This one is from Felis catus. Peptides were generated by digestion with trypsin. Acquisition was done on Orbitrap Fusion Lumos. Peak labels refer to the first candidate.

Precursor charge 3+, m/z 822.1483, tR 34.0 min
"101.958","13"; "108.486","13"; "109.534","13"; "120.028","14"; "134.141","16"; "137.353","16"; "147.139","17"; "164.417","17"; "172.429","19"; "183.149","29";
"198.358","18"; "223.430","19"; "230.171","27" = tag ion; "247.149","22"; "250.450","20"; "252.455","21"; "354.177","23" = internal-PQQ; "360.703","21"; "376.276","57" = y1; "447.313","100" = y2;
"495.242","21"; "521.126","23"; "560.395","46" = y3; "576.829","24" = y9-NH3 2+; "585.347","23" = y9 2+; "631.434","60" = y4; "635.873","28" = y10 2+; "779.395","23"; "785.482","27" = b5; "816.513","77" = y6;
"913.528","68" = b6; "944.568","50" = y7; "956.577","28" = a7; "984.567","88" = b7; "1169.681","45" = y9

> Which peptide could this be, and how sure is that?
LK[+229.1629]EQGQAPITPQQGQALAK[+229.1629]
Confidence in the match: 99%

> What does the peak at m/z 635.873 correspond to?
m/z 635.873 is labelled y10 2+, which refers to the last 10 residues (TPQQGQALAK), charge 2+.

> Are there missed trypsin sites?
Missed cleavage count: 1; located after K2.